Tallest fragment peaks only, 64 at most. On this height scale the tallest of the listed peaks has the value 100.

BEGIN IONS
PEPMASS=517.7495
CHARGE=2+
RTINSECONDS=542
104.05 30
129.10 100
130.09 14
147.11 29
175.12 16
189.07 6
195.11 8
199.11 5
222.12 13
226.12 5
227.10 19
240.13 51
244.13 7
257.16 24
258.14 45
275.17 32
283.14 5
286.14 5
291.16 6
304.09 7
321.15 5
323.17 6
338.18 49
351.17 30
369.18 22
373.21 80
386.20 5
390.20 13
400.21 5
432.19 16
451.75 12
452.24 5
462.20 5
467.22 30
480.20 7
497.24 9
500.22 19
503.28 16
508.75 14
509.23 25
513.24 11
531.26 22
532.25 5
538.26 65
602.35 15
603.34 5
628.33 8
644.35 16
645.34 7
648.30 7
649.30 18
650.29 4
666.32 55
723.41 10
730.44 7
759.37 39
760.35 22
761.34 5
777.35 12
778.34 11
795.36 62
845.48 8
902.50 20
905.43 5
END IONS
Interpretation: (pyro)-QKEQAEYR
Assignment confidence: 99%
Monoisotopic mass: 1033.4829 Da; Share of listed intensity explained: 44%; Bonds covered: 6 of 7; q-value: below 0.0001; Protein match: Uncharacterized protein (Amuc_1230, B2URH0); Protein positions: 173-180; Species: Akkermansia muciniphila; Residues the ladder does not order: Q1-K2
Assigned peaks:
538.26  y4
795.36  y6
666.32  y5
240.13  b2
338.18  y2
258.14  int. KE
467.22  y3
351.17  b3-H2O
509.23  precursor-NH3++
369.18  b3
649.30  y5-NH3
175.12  y1
508.75  precursor-H2O++
222.12  b2-H2O
777.35  y6-H2O
778.34  y6-NH3
497.24  b4
480.20  b4-NH3
321.15  y2-NH3

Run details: Sample organism: Akkermansia muciniphila ATCC BAA-835. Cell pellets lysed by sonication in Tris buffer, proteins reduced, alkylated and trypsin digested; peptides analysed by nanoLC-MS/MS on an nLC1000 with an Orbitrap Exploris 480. Digested with trypsin. Recorded with HCD fragmentation (instrument: Orbitrap Exploris 480).